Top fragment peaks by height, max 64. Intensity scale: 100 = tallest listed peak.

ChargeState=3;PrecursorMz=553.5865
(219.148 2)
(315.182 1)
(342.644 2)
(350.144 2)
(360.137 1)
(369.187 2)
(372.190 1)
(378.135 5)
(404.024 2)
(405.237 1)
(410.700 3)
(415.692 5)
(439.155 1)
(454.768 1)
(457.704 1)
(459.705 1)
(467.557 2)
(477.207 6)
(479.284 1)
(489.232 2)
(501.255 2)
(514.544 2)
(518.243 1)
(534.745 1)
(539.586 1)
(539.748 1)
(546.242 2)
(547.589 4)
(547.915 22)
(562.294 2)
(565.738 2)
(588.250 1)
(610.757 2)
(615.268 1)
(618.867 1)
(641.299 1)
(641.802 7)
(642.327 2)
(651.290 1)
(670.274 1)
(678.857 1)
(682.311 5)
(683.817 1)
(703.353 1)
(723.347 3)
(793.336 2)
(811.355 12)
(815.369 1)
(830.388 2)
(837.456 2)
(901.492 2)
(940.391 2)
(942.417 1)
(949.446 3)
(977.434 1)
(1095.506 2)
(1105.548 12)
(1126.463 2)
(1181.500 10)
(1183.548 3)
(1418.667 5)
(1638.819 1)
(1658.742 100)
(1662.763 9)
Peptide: (pyro)-QEHVNKEEENYTR - confident
Formula: C69H103N21O27 | Theoretical neutral mass: 1657.7332 Da | Precursor mass error: +2.7 ppm | Explained intensity: 28% | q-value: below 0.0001 | Source protein: Heat shock protein Hsp20 (Fjoh_4413, A5FBJ9) | Position in protein: 84-96 | Species: Flavobacterium johnsoniae | Neutral mass: 1657.738 Da
Assigned peaks:
  350.144 a3
  360.137 b3-H2O
  378.135 b3
  415.692 b7-H2O++
  477.207 b4
  534.745 y8++
  547.589 parent-H2O+++
  547.915 parent-NH3+++
  610.757 b10++
  641.299 y10++
  682.311 y5
  793.336 y6-H2O
  811.355 y6
  830.388 b7-H2O
  940.391 y7
  977.434 b8
  1418.667 y11

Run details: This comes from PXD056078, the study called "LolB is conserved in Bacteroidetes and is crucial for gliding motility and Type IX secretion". Source organism: Flavobacterium johnsoniae. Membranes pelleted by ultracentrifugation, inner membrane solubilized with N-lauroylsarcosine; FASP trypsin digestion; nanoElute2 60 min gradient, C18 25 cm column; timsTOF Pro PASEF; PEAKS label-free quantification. The proteins underwent trypsin digestion. MS instrument: timsTOF Pro.